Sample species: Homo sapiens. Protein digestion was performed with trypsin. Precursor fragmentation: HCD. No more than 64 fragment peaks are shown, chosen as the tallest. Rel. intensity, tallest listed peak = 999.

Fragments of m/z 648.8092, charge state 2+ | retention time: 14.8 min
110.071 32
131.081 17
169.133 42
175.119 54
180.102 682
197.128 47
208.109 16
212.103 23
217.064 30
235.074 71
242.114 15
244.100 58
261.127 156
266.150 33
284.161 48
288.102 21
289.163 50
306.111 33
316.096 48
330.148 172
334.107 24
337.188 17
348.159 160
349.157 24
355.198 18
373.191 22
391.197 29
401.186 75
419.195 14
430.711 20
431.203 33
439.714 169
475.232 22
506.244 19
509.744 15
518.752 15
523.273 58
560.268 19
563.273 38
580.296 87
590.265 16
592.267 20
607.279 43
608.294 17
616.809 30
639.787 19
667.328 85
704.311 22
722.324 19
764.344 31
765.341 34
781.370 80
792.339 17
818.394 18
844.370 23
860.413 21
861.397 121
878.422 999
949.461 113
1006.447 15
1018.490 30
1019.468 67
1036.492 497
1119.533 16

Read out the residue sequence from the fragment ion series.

Charge 2+ and m/z 648.8092 put the neutral mass of the precursor at 1295.604 Da.

y ions, from the C-terminus, starting at water plus a proton (19.018):
y1 175.119: +156.101 = R
y2 289.163: +114.044 = N
y4 523.273: +234.110 = possibly A + Y, or F + S, or H + P
y5 580.296: +57.023 = G
y6 667.328: +87.032 = S
y7 781.370: +114.042 = N
y8 878.422: +97.052 = P
y9 949.461: +71.039 = A
y10 1036.492: +87.031 = S
The last y ion falls 260.12 short of MH+, which corresponds to possibly L/I + M(+15.99), or P + Y

b series (read from the N-terminus; start 1.007, a proton):
b2 261.127: +260.120 = possibly L/I + M(+15.99), or P + Y
b3 348.159: +87.032 = S
b4 419.195: +71.036 = A

The steps fix [260.120 Da]SAPNSG[234.110 Da]NR, where a mass stands for residues that they leave open.

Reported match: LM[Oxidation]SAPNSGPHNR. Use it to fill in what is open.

- LM[Oxidation]: calculated 260.119, observed 260.120
- PH: calculated 234.112, observed 234.110
The peptide's calculated mass is 1295.604 Da.

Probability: 99%
Fragment ions: 878.42 is y8, 1036.49 is y10, 330.15 is b3-18, 439.71 is y8^2+, 348.16 is b3, 261.13 is b2, 861.40 is y8-17, 949.46 is y9, 580.30 is y5, 667.33 is y6, 781.37 is y7, 401.19 is b4-18, 235.07 is int(M[Oxidation]S), 1019.47 is y10-17, 523.27 is y4, 175.12 is y1, 289.16 is y2, 284.16 is b3-64, 197.13 is b2-64, 563.27 is y5-17, 306.11 is int(M[Oxidation]SA), 431.20 is y8-17^2+, 110.07 is H immonium, 764.34 is y7-17, 616.81 is precursor-64^2+, 1018.49 is y10-18, 217.06 is int(M[Oxidation]S-18), 212.10 is int(PN), 475.23 is y9^2+, 288.10 is int(M[Oxidation]SA-18), 860.41 is y8-18, 592.27 is y11^2+, 430.71 is y8-18^2+, 560.27 is y11-64^2+, 506.24 is y4-17, 355.20 is b4-64, 590.27 is int(PNSGPH), 1119.53 is y11-64, 242.11 is int(SGP), 509.74 is y10-18^2+, 518.75 is y10^2+, 419.20 is b4